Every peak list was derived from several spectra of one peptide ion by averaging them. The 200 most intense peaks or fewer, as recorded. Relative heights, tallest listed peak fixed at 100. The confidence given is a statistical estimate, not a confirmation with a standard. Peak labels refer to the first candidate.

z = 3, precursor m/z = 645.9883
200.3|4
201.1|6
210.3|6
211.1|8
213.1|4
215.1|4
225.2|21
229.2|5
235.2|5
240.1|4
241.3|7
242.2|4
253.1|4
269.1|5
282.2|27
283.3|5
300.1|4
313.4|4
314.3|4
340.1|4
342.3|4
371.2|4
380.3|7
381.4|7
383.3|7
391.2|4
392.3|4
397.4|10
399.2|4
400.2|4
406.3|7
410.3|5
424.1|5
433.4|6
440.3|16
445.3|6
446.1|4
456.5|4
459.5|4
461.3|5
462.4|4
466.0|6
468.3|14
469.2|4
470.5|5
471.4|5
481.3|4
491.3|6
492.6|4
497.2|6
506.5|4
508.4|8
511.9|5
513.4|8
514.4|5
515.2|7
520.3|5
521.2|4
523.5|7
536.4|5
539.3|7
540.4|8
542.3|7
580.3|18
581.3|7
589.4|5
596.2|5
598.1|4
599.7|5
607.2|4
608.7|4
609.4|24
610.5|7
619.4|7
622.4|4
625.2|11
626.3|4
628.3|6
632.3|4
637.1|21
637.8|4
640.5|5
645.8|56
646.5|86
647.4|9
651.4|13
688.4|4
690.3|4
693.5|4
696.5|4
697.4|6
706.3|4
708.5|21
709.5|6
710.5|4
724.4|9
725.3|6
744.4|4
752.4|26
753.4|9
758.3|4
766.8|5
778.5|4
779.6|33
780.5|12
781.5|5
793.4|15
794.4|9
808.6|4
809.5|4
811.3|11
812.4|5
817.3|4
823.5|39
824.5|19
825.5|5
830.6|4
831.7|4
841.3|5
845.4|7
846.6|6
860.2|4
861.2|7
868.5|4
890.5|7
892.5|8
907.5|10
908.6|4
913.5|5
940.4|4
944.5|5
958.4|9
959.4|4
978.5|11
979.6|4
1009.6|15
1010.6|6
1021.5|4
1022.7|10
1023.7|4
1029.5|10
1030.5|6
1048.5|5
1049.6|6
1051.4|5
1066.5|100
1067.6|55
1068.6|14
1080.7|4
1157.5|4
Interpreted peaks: 380.3 is y4, 508.4 is y5 +Q, 609.4 is y6 +T, 708.5 is y7 +V, 779.6 is y8 +A, 907.5 is y9 +Q, 978.5 is y10 +A, 253.1 is b2 +DH, 497.2 is b4 +N[Deamidated]E, 625.2 is b5 +Q, 724.4 is b6 +V, 811.3 is b7 +S, 958.4 is b8 +F, 1029.5 is b9 +A, 1157.5 is b10 +Q, 793.4 is b7-H2O, 225.2 is a2, 340.1 is a3, 610.5 is y6 13C, 626.3 is b5 13C, 709.5 is y7 13C, 780.5 is y8 13C, 794.4 is b7-H2O 13C, 812.4 is b7 13C, 908.6 is y9 13C, 959.4 is b8 13C, 979.6 is y10 13C, 1030.5 is b9 13C
Match: DHN[Deamidated]EQVSFAQAVTQGL[Label:13C(6)]GK
Probability correct: 0.99
Modifications: deamidation on N3 and a heavy SILAC label on L16
Calculated mass: 1934.9429 Da
Intensity explained: 21%
From protein: Threonine synthase (thrC, P00934)
Protein positions: 8-25
Residues the ladder does not order: D1-H2, N3-E4, G15-K18

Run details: Species: Escherichia coli. Fragmentation used: HCD. Fragment m/z values are accurate only to about 0.5.